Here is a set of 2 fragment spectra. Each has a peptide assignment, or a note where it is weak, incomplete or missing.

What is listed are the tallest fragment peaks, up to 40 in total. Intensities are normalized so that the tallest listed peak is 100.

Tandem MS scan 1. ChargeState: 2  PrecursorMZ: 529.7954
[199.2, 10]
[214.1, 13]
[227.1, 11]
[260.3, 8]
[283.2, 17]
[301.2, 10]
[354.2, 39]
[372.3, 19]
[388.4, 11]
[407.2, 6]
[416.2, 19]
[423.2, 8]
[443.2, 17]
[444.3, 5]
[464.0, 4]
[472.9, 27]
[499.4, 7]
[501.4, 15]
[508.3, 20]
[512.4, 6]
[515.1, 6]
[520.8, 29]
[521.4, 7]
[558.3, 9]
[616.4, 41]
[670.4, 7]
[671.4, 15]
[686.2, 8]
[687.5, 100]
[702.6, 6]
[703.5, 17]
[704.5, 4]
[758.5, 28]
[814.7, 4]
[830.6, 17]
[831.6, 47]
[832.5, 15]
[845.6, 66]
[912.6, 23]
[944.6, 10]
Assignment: (+43.01)-AVSAADLQLK
Confidence: 0.65
Next best: (+43.01)-AVSAADIQLK (prob. 0.20)
The sequence fits with Ile and with Leu.
Interpreted peaks for the leading candidate:
b2 214.1
y2 260.3
b3-H2O 283.2
b3 301.2
b4-H2O 354.2
b4 372.3
y3 388.4
b5 443.2
b5 isotope 444.3
y9-H2O 2+ 464.0
y9 2+ 472.9
y4 501.4
precursor-H2O 2+ 520.8
b6 558.3
y5 616.4
y6-NH3 670.4
b7 671.4
y6 687.5
y7 758.5
y8 845.6
b9 912.6
y9 944.6

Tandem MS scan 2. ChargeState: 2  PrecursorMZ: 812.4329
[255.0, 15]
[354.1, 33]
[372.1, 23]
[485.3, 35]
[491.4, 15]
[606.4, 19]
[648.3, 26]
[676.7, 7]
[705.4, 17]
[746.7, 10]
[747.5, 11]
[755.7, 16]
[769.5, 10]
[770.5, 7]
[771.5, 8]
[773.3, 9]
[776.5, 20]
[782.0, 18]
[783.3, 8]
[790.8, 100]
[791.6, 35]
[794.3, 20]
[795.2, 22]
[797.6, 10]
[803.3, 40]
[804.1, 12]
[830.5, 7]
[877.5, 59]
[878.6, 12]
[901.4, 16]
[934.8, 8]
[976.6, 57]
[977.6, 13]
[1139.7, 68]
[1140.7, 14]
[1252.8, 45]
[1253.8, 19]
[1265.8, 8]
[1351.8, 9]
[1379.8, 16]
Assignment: (+43.01)-AGTVLYVTAVDTDKK
Confidence: 0.85
Interpreted peaks:
b3-H2O 255.0
b4-H2O 354.1
b4 372.1
b5 485.3
y4 491.4
y5 606.4
b6 648.3
y12 2+ 676.7
y6 705.4
y14-H2O 2+ 746.7
b7 747.5
y14 2+ 755.7
y7 776.5
precursor-H2O 2+ 803.3
b8-H2O 830.5
y8 877.5
y8 isotope 878.6
y9 976.6
y9 isotope 977.6
y10 1139.7
y10 isotope 1140.7
y11 1252.8
y11 isotope 1253.8
y12 1351.8

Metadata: Sample source (organism): Bacillus subtilis subsp. subtilis str. 168. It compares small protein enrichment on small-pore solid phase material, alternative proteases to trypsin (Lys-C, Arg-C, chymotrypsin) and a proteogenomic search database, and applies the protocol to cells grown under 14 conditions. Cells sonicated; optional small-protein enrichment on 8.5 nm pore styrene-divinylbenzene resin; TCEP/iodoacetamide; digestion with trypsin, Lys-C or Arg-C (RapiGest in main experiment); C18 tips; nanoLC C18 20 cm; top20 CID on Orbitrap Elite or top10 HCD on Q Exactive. Digestion of the proteins employed trypsin. Fragmentation mode: CID. Fragment masses are of low resolution, good to about 0.5 m/z.